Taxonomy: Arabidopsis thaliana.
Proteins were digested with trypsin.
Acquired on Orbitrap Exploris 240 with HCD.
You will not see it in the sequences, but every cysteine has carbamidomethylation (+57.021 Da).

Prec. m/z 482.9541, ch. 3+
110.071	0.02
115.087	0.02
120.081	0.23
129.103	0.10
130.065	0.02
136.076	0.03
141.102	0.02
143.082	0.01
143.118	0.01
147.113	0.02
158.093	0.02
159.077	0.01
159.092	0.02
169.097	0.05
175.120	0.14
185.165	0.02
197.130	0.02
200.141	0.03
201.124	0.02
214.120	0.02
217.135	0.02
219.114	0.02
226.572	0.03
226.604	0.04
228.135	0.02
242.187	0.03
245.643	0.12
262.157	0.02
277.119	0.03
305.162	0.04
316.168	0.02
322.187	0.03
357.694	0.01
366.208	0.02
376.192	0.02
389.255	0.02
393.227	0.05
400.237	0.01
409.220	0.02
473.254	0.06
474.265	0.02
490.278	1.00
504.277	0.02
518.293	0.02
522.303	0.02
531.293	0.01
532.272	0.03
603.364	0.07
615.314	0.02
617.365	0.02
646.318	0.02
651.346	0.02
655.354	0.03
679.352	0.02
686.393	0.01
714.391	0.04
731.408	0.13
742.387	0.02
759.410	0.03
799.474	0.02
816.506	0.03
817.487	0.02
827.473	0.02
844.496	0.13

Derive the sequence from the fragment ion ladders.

The precursor at m/z 482.9541, charge 3+, has a neutral mass of 1445.840 Da.

y series from the C-terminal end, starting value H2O + H+ (19.018):
y1 175.120: +156.102 = R
y2 322.187: +147.067 = F
y3 393.227: +71.040 = A
y4 490.278: +97.051 = P
y5 603.364: +113.086 = L/I
Last y -> MH+ (whole peptide): 843.48 = a gap (residues unknown)

b ions read from the N-terminal end; the starting point is a proton (1.007):
b2 242.187: +241.180 = tentatively K + L/I, order unknown
b3 389.255: +147.068 = F
b4 518.293: +129.038 = E
b5 617.365: +99.072 = V
b6 731.408: +114.043 = N
b7 844.496: +113.088 = L/I

Reading, N- to C-terminus: [gap 241.180]FEVNLLPAFR (unresolved stretches are given as masses). L stands for leucine or isoleucine, which have the same mass.

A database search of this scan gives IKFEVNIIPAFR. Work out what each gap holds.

The gap of 241.180 is IK, calculated 241.179.
Calculated mass 1445.839 Da; observed 1445.840 Da.

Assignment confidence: near certain
Interpreted peaks: 120.081 = Imm-F | 141.102 = PA-CO internal | 158.093 = y1-NH3 | 169.097 = PA internal | 175.120 = y1 | 200.141 = NI-CO internal | 214.120 = VN internal | 219.114 = AF internal | 228.135 = NI internal | 242.187 = b2 | 245.643 = y4 2+ | 277.119 = FE internal | 305.162 = y2-NH3 | 316.168 = PAF internal | 322.187 = y2 | 357.694 = b6-NH3 2+ | 366.208 = b6 2+ | 389.255 = b3 | 393.227 = y3 | 473.254 = y4-NH3 | 490.278 = y4 | 518.293 = b4 | 603.364 = y5 | 617.365 = b5 | 714.391 = b6-NH3 | 731.408 = b6 | 827.473 = b7-NH3 | 844.496 = b7